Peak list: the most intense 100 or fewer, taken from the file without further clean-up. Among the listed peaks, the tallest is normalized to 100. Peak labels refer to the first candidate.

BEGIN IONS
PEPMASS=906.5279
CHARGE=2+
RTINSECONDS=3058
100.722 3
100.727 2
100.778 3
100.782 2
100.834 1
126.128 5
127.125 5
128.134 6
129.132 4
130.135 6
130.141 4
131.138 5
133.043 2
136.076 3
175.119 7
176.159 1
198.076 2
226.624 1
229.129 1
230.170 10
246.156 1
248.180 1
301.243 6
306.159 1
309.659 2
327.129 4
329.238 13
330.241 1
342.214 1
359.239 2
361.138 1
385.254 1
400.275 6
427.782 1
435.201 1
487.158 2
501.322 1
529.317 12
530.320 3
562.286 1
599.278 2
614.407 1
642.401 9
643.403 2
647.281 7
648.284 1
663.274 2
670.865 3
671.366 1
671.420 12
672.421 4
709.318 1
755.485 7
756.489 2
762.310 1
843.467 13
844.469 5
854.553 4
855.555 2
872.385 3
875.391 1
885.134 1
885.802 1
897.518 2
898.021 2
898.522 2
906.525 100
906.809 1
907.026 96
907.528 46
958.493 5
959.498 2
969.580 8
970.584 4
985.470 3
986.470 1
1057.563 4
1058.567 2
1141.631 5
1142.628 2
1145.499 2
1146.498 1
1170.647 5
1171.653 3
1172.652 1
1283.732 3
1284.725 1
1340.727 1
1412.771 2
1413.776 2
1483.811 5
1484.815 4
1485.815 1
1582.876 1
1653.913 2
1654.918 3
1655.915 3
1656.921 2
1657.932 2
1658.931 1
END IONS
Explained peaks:
- precursor++, 906.525
- precursor++ 13C, 907.026
- precursor++ 13C2, 907.528
- y8+, 843.467
- b1+, 329.238
- y6+, 671.420
- b3+, 529.317
- tag ion, 230.170
- b4+, 642.401
- b7+, 969.580
- y1+, 175.119
- b5+, 755.485
- b2+, 400.275
- reporter, 128.134
- a1+, 301.243
- reporter, 130.135
- y14+, 1483.811
- reporter, 126.128
- b9+, 1141.631
- y9+, 958.493
- y8+ 13C, 844.469
- y11+, 1170.647
- reporter, 127.125
- reporter, 131.138
- b6+, 854.553
- reporter, 130.141
- b7+ 13C, 970.584
- y10+, 1057.563
- reporter, 129.132
- y6+ 13C, 672.421
- y14+ 13C, 1484.815
- y12+, 1283.732
- y11+ 13C, 1171.653
- b3+ 13C, 530.320
- b5+ 13C, 756.489
- b9+ 13C, 1142.628
- precursor-H2O++, 897.518
- y9+ 13C, 959.498
- precursor-H2O++ 13C, 898.021
- y3+, 359.239
- b6+ 13C, 855.555
- y13+, 1412.771
- y10+ 13C, 1058.567
- y13+ 13C, 1413.776
- precursor-H2O++ 13C2, 898.522
- b4+ 13C, 643.403
- y12+ 13C, 1284.725
- b1+ 13C, 330.241
- y14+ 13C2, 1485.815
- y2+, 246.156
- a4+, 614.407
- a3+, 501.322
- y3-NH3+, 342.214
- b11+, 1340.727
- y11+ 13C2, 1172.652
- y2-NH3+, 229.129
Top hit: (tmt)-VAEILVDGDQAILAR
P(correct): 99%
Molecular formula: C77[13C]4H139N20[15N]O25 | Theoretical neutral mass: 1811.0356 Da | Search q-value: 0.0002 | Source protein: Diaminopimelate decarboxylase (lysA, A0ABX6NBZ9) | Residues whose order the peaks leave open: G8-D9, Q10-A11
Probably co-isolated: (tmt)-TAC(cam)M(ox)YIC(cam)PNDLM(ox)ILDPDEMR (3+), giving y2+ 306.159, y3+ 435.201, b3+ 562.286, y5+ 647.281, b4+ 709.318, y6+ 762.310, b5+ 872.385, y7+ 875.391, b6+ 985.470, b7+ 1145.499

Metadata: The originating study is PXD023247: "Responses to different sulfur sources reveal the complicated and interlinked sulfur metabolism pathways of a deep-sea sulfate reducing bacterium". Sample species: Oceanidesulfovibrio marinus. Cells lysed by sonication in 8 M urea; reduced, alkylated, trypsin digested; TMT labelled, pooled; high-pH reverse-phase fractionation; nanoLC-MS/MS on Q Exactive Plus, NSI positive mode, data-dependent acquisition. Experimental condition: run type: fraction series; strain: CS1; material: cells. Enzyme used for proteolysis: trypsin. Mass spectrometer Q Exactive Plus, fragmentation HCD.